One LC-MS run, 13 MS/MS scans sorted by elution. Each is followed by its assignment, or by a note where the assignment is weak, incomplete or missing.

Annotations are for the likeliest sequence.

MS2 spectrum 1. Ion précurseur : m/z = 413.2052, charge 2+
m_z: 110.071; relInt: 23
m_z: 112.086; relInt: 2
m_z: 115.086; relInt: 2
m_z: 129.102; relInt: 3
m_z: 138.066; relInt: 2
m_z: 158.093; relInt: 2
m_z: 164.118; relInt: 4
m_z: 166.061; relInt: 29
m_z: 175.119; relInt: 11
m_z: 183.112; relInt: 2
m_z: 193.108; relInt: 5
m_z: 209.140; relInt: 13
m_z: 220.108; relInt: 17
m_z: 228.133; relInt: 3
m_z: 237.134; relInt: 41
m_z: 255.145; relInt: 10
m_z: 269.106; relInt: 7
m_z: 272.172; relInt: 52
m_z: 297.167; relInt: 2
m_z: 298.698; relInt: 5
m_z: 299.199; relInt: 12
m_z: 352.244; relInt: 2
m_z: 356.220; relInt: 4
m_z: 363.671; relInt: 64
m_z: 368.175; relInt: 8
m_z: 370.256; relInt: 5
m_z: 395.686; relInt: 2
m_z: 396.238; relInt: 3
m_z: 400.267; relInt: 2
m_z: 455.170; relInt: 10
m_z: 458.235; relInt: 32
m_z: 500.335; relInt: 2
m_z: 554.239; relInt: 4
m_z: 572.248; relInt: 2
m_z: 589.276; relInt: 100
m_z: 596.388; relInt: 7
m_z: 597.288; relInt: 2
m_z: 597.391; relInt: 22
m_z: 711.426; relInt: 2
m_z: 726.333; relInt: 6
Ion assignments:
| m/z | ion |
|---|---|
| 110.071 | immonium H |
| 112.086 | immonium R-NH3 |
| 158.093 | y1-NH3 |
| 175.119 | y1 |
| 209.140 | a2 |
| 237.134 | b2 |
| 255.145 | y2-NH3 |
| 269.106 | HM internal |
| 272.172 | y2 |
| 363.671 | y6++ |
| 368.175 | b3 |
| 455.170 | HMGE internal |
| 458.235 | y4 |
| 554.239 | b5 |
| 572.248 | y5-NH3 |
| 589.276 | y5 |
| 726.333 | y6 |
Hits:
* VHMGEPR: very high, 99%

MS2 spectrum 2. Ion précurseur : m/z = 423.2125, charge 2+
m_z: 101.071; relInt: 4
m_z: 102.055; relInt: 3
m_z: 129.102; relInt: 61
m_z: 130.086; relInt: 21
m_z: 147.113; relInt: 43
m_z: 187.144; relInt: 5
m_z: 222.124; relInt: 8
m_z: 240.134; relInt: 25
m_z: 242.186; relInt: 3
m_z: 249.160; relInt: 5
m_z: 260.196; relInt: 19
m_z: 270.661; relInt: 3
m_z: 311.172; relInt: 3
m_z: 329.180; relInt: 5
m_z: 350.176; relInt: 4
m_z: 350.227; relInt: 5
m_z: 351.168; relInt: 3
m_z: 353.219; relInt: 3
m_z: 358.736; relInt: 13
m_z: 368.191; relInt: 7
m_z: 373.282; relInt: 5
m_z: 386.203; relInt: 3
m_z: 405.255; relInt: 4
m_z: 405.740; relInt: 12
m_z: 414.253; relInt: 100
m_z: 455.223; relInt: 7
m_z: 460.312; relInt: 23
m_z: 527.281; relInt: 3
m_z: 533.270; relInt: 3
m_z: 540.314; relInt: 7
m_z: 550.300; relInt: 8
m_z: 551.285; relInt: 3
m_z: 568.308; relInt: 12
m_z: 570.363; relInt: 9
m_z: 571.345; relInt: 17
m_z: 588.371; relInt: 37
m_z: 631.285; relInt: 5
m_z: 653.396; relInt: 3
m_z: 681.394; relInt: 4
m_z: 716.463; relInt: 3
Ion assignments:
| m/z | ion |
|---|---|
| 129.102 | y1-H2O |
| 130.086 | y1-NH3 |
| 147.113 | y1 |
| 187.144 | a2 |
| 631.285 | y5 |
Hits:
* TLDTHMK: high, 90%
Further peaks fit a co-eluting peptide: EKQSILK, charge 2, m/z 423.26; its peaks: y2 260.196, y3 373.282, b3 386.203, y4 460.312, y5 588.371, y6 716.463

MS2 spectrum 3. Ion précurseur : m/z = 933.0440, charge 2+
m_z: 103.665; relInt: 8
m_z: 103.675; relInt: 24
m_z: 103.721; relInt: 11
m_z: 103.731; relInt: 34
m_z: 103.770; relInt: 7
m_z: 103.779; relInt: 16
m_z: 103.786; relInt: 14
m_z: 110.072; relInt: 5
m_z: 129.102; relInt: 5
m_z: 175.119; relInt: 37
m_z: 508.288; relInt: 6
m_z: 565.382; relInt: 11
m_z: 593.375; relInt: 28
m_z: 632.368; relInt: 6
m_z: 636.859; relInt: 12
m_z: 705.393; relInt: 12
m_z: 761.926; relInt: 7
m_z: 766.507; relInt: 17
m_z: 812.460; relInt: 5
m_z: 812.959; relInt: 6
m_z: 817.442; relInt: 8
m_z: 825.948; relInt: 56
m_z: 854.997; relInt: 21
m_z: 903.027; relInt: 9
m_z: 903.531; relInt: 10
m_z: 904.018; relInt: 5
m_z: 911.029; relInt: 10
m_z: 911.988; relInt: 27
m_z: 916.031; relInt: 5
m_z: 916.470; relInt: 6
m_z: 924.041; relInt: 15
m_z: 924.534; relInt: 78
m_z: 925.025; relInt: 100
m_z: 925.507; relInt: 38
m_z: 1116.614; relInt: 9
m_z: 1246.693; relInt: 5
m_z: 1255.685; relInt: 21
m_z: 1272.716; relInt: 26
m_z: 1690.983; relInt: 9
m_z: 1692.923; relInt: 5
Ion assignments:
| m/z | ion |
|---|---|
| 110.072 | immonium H |
| 175.119 | y1 |
| 565.382 | a5 |
| 593.375 | b5 |
| 636.859 | y11++ |
| 705.393 | y12++ |
| 761.926 | y13++ |
| 812.460 | y14++ |
| 812.959 | y14++ iso1 |
| 924.041 | p-H2O++ |
| 924.534 | p-NH3++ |
| 1255.685 | y11-NH3 |
| 1272.716 | y11 |
| 1690.983 | b15 |
Hits:
* LKTLHPMVHGGLLHRR: high, 90%

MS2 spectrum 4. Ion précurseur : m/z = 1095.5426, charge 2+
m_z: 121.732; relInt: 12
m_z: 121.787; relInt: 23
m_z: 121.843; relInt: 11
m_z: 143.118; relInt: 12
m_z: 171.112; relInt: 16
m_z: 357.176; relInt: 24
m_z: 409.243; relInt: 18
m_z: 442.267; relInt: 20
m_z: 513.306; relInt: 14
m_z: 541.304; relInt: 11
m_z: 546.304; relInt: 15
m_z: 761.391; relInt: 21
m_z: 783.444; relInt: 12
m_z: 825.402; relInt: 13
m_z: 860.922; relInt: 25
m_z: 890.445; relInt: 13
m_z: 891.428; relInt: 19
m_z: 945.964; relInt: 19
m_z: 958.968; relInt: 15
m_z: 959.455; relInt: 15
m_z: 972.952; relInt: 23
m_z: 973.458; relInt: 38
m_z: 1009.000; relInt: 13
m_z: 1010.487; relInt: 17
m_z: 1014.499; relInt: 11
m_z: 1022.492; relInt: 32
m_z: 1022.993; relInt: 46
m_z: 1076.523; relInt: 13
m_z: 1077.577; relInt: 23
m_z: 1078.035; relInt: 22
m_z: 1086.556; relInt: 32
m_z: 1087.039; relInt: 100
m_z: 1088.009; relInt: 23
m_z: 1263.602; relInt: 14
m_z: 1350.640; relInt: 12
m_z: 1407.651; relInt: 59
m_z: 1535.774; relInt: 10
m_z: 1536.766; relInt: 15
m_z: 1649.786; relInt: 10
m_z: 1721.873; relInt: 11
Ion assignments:
| m/z | ion |
|---|---|
| 143.118 | a2 |
| 171.112 | b2 |
| 357.176 | b4 |
| 409.243 | y3 |
| 513.306 | a6 |
| 541.304 | b6 |
| 546.304 | y4 |
| 761.391 | y7 |
| 783.444 | b8 |
| 825.402 | y16++ |
| 860.922 | y17++ |
| 890.445 | y8 |
| 891.428 | b19++ |
| 945.964 | y19++ |
| 972.952 | b20++ |
| 973.458 | b20++ iso1 |
| 1010.487 | y20++ |
| 1022.492 | b21++ |
| 1022.993 | b21++ iso1 |
| 1086.556 | p-H2O++ |
| 1087.039 | p-NH3++ |
| 1263.602 | y12 |
| 1350.640 | y13 |
| 1407.651 | y14 |
| 1535.774 | y15 |
| 1536.766 | y15 iso1 |
| 1649.786 | y16 |
Hits:
* GIEGIANKGSSTGQEGGTHYVK: very high, 99%

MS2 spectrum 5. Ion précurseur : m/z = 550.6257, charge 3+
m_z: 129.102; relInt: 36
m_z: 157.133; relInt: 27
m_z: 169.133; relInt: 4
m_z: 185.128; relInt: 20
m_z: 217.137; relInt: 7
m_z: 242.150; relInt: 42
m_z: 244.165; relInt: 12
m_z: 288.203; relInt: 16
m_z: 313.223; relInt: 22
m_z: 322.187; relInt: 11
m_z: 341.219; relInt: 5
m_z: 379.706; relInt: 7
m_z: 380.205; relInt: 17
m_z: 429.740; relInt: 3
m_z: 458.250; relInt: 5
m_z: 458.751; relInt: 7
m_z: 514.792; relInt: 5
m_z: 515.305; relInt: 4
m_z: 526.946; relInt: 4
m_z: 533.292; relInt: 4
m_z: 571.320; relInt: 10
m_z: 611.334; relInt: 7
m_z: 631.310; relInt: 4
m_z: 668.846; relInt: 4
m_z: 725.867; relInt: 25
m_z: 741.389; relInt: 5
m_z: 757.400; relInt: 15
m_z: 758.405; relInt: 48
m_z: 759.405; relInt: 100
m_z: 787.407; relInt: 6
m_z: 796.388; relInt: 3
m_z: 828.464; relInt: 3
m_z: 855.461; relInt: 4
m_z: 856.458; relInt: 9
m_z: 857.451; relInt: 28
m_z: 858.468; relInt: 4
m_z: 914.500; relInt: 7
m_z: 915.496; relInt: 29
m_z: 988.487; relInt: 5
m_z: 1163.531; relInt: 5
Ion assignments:
| m/z | ion |
|---|---|
| 288.203 | y2 |
| 526.946 | y13+++ |
| 611.334 | y10++ |
| 668.846 | y11++ |
| 725.867 | y12++ |
| 796.388 | y6 |
Hits:
* AKNDGRVIYTEDLR: high, 90%

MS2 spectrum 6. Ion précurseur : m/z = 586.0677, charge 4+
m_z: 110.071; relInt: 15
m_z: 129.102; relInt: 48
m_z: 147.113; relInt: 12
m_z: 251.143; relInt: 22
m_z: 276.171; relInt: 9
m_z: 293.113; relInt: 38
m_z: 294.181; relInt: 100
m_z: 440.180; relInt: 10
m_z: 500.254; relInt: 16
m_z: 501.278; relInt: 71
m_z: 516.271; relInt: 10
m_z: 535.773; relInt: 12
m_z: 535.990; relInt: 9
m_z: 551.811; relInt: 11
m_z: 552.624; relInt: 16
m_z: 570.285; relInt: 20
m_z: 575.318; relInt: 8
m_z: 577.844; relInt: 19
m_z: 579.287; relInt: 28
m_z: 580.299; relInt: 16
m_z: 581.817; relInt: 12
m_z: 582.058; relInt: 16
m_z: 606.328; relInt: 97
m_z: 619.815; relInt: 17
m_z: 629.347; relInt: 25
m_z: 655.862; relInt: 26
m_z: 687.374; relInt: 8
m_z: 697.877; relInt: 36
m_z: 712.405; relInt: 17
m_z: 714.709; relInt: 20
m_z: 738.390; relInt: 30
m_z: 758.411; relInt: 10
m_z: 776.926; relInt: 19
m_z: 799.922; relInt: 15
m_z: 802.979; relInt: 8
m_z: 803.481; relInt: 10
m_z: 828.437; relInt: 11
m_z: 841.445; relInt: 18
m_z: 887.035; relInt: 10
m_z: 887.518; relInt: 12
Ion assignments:
| m/z | ion |
|---|---|
| 516.271 | b10++ |
| 606.328 | y11++ |
| 655.862 | y12++ |
| 687.374 | y6 |
| 712.405 | y13++ |
| 714.709 | y20+++ |
| 738.390 | y21+++ |
| 776.926 | y14++ |
| 841.445 | y15++ |
Hits:
* KAGTSSKEELVPVRDGEQAALR: high, 90%

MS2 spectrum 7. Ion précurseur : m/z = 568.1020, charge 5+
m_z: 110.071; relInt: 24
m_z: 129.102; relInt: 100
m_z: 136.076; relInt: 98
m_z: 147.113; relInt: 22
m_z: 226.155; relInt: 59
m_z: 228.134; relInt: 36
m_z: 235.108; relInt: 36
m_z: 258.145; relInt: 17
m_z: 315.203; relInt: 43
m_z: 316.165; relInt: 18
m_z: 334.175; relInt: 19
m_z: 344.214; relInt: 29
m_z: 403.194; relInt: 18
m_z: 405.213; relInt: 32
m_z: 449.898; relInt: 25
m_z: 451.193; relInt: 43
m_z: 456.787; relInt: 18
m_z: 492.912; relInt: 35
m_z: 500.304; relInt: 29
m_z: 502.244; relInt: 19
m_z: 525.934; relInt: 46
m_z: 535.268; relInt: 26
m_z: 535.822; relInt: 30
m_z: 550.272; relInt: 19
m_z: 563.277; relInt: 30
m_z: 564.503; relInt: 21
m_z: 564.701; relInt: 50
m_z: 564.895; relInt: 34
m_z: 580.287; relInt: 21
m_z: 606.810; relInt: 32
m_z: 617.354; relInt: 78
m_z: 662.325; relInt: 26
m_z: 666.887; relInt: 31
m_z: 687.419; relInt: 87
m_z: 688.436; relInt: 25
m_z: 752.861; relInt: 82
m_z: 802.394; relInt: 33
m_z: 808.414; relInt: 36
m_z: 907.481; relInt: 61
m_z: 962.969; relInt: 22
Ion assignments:
| m/z | ion |
|---|---|
| 129.102 | y1-H2O |
| 136.076 | immonium Y |
| 147.113 | y1 |
| 226.155 | PK internal |
| 235.108 | YA internal |
| 315.203 | y3 |
| 334.175 | VYA internal |
| 344.214 | y6++ |
| 456.787 | y8++ |
| 500.304 | y9++ |
| 502.244 | b12+++ |
| 535.268 | b13+++ |
| 535.822 | y10++ |
| 564.503 | p-H2O^5 |
| 564.701 | p-NH3^5 |
| 606.810 | b10++ |
| 617.354 | y11++ |
| 666.887 | y12++ |
| 687.419 | y6 |
| 752.861 | b12++ |
| 802.394 | b13++ |
| 962.969 | b16++ |
Hits:
* QDRENGRIKDYEVYASPKPFKPAK: high, 90%

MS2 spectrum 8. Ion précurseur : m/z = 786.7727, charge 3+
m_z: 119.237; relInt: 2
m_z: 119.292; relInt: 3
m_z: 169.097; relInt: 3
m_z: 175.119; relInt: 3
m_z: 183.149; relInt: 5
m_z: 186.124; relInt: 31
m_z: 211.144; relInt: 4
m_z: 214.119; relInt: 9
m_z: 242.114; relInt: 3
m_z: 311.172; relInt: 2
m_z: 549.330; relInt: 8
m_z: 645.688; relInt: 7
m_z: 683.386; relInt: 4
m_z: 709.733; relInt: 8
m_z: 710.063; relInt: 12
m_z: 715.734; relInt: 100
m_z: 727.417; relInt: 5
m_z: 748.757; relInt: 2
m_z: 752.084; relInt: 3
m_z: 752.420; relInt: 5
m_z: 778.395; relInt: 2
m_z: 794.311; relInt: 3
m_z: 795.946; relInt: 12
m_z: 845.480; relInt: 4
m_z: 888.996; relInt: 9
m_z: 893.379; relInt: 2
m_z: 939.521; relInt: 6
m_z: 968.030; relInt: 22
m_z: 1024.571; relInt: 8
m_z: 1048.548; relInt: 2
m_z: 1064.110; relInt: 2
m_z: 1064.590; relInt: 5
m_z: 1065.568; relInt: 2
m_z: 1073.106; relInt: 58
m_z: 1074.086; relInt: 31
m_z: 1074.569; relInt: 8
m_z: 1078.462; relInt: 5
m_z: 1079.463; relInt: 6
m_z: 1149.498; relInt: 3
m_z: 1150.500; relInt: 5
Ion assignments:
| m/z | ion |
|---|---|
| 175.119 | y1 |
| 183.149 | PL-CO internal |
| 186.124 | a2 |
| 211.144 | PL internal |
| 214.119 | b2 |
| 242.114 | PGS internal |
| 311.172 | b3 |
| 549.330 | y11++ |
| 683.386 | y20+++ |
| 715.734 | y21+++ |
| 727.417 | y14++ |
| 748.757 | y22+++ |
| 795.946 | y15++ |
| 845.480 | y16++ |
| 888.996 | y17++ |
| 939.521 | y18++ |
| 968.030 | y19++ |
| 1024.571 | y20++ |
| 1064.590 | y21-NH3++ |
| 1073.106 | y21++ |
Hits:
* NVPLGTSVHNIEIRPGSGGKVAR: high, 90%

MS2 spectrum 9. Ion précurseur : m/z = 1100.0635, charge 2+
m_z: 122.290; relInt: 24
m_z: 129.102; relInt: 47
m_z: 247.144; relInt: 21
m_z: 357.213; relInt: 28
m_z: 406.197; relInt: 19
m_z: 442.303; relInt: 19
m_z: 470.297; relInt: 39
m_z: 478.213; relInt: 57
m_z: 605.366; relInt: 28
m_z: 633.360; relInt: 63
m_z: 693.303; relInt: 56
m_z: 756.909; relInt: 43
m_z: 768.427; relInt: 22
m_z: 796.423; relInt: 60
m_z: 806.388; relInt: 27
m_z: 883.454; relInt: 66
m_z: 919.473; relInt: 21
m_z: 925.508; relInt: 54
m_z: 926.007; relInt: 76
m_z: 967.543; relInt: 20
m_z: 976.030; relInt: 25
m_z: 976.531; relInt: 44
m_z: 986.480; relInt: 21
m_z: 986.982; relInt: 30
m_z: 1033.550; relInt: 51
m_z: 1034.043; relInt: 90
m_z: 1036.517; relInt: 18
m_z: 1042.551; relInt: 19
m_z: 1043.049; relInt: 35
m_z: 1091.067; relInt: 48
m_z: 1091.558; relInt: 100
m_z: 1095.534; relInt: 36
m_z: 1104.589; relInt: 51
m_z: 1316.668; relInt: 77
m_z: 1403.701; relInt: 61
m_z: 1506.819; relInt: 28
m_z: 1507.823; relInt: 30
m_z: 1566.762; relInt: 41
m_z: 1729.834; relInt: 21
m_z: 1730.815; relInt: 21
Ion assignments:
| m/z | ion |
|---|---|
| 357.213 | b3 |
| 406.197 | ELY internal |
| 442.303 | a4 |
| 470.297 | b4 |
| 478.213 | y4 |
| 605.366 | a5 |
| 633.360 | b5 |
| 693.303 | y6 |
| 768.427 | a6 |
| 796.423 | b6 |
| 806.388 | y7 |
| 883.454 | b7 |
| 919.473 | y8 |
| 925.508 | b16++ |
| 926.007 | b16++ iso1 |
| 976.030 | b17++ |
| 976.531 | b17++ iso1 |
| 986.480 | y17++ |
| 986.982 | y17++ iso1 |
| 1033.550 | b18++ |
| 1034.043 | b18++ iso1 |
| 1091.558 | p-NH3++ |
| 1095.534 | b9 |
| 1104.589 | y10 |
| 1316.668 | y12 |
| 1403.701 | y13 |
| 1506.819 | b13 |
| 1507.823 | b13 iso1 |
| 1566.762 | y14 |
| 1729.834 | y15 |
Hits:
* KVELYYSPDGKLLSQKTDD: very high, 99%

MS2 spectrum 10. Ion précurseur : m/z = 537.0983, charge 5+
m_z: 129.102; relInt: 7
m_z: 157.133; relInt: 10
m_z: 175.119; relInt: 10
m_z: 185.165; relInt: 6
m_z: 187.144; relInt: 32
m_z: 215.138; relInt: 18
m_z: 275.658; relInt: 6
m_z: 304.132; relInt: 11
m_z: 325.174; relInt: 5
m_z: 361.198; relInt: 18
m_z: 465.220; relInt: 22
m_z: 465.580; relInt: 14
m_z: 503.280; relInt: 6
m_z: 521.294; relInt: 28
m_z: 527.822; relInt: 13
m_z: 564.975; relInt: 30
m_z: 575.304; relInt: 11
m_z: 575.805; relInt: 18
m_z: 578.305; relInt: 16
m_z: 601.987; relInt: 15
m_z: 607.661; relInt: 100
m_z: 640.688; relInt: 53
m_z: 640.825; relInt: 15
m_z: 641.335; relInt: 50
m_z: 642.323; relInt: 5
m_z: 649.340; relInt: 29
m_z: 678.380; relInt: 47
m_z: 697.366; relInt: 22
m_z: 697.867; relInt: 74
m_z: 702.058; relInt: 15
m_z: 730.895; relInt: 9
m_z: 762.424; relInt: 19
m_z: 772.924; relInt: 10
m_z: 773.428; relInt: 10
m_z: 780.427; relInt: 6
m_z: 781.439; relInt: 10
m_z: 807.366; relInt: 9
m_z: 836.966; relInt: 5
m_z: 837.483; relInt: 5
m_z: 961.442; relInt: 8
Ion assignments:
| m/z | ion |
|---|---|
| 175.119 | y1 |
| 325.174 | b6++ |
| 361.198 | y2 |
| 465.220 | b4 |
| 521.294 | y13+++ |
| 564.975 | y14+++ |
| 578.305 | b5 |
| 607.661 | y15+++ |
| 640.688 | y16+++ |
| 649.340 | b6 |
| 678.380 | y17+++ |
| 702.058 | y18+++ |
| 762.424 | b7 |
| 772.924 | y13-NH3++ |
| 773.428 | y13-NH3++ iso1 |
| 781.439 | y13++ |
Hits:
* AHQQLALVQMPQGRPVRIPAEWR: high, 85%

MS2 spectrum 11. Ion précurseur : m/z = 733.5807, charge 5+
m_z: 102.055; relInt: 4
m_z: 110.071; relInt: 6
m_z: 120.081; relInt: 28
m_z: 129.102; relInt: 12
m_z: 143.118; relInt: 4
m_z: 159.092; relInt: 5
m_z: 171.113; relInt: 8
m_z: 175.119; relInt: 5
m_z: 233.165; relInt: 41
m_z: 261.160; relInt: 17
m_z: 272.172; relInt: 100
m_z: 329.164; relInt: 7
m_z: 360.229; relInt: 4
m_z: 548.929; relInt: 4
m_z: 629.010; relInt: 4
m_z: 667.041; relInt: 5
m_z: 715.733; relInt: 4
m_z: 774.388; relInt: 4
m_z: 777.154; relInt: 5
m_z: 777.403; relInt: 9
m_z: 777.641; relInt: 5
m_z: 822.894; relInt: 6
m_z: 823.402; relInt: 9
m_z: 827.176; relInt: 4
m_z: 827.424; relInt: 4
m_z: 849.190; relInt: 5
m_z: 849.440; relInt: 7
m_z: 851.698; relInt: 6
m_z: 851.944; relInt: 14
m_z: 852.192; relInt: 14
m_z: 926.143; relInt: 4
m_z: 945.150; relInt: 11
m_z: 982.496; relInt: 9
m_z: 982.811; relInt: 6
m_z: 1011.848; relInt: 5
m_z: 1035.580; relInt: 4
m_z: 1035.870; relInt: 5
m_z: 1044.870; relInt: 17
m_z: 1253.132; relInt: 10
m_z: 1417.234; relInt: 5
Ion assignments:
| m/z | ion |
|---|---|
| 102.055 | immonium E |
| 110.071 | immonium H |
| 120.081 | immonium F |
| 143.118 | VA-CO internal |
| 159.092 | immonium W |
| 171.113 | VA internal |
| 175.119 | y1 |
| 233.165 | a2 |
| 261.160 | b2 |
| 272.172 | y2 |
| 329.164 | PCK internal |
| 360.229 | b3 |
| 849.440 | b14++ |
| 926.143 | y22+++ |
Hits:
* FIVAEPCKPLIYWHKELMNQERPGFLHDPR: low, 60%

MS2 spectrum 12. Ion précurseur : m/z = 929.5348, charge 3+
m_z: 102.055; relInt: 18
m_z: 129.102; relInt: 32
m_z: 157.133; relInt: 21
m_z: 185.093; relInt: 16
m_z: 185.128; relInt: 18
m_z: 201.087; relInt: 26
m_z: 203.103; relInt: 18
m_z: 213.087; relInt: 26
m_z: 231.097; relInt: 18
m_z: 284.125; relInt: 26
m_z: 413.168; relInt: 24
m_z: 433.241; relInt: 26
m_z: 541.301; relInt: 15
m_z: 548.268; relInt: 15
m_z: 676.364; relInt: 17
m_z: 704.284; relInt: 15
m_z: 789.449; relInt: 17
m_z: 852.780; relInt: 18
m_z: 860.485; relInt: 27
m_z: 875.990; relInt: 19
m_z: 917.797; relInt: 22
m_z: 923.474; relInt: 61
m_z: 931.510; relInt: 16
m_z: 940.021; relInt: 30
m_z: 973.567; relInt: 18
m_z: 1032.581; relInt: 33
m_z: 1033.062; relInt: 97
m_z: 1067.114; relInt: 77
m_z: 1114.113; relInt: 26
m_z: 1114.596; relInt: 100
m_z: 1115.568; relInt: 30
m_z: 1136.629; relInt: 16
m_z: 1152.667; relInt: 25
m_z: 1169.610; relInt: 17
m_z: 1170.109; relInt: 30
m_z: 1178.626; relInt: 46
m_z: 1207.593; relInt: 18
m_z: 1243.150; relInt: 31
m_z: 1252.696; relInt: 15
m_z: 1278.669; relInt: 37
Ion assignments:
| m/z | ion |
|---|---|
| 102.055 | immonium E |
| 129.102 | y1-H2O |
| 157.133 | a2 |
| 185.128 | b2 |
| 541.301 | b6 |
| 1067.114 | y20++ |
Hits:
* AIVEAGIPVVGHIGLLPQKVLEEGGYK: low, 60%
Further peaks fit a co-eluting peptide: ETAEQYWQDLEKKYLALKDGTQK, charge 3, m/z 929.14; its peaks: b2 231.097, y4 433.241, y5 548.268, y6 676.364, y7 789.449, y8 860.485, y9 973.567, y10 1136.629

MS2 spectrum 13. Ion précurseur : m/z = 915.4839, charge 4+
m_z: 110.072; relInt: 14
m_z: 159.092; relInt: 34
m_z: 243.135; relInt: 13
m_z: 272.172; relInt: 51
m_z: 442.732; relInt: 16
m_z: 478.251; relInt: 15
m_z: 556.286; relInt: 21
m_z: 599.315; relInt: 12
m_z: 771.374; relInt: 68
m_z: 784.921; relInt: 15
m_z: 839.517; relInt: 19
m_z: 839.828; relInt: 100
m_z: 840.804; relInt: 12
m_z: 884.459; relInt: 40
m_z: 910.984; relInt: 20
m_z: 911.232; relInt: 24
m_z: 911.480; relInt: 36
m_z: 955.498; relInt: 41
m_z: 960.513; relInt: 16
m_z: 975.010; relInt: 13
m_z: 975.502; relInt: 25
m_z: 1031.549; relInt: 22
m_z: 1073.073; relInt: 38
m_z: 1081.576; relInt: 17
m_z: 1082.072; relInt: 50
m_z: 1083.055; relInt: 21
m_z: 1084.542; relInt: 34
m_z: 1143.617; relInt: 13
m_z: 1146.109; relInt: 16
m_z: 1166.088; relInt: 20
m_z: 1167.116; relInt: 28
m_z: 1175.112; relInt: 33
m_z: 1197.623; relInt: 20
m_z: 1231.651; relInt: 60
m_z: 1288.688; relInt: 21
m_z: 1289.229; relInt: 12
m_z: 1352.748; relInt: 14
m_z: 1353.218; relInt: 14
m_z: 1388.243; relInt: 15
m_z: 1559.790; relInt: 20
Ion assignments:
| m/z | ion |
|---|---|
| 110.072 | immonium H |
| 159.092 | immonium W |
| 243.135 | LE internal |
| 442.732 | y8++ |
| 478.251 | y9++ |
| 556.286 | y5 |
| 599.315 | y11++ |
| 771.374 | y7 |
| 884.459 | y8 |
| 910.984 | p-H2O++++ |
| 911.232 | p-NH3++++ |
| 911.480 | p-NH3++++ iso1 |
| 955.498 | y9 |
| 975.010 | b17++ |
| 1031.549 | b18++ |
| 1073.073 | b19-H2O++ |
| 1082.072 | b19++ |
| 1084.542 | y10 |
| 1143.617 | y30+++ |
| 1175.112 | b20++ |
| 1197.623 | y11 |
| 1231.651 | b21++ |
| 1388.243 | b24++ |
Hits:
* ETSLIRDVLDNLELEHALTWLLEAISQHQSGK: high, 90%

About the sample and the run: The material is from Akkermansia muciniphila ATCC BAA-835. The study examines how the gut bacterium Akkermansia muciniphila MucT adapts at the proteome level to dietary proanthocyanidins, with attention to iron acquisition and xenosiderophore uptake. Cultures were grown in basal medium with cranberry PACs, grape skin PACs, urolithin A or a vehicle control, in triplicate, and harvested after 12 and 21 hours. Conditions of this sample: strain: MucT (ATCC BAA-835); material: cells; medium: basal medium; treatment: vehicle control; time: 21 h. Digestion protease: trypsin. Spectra were acquired by HCD fragmentation; the instrument was Orbitrap Exploris 480.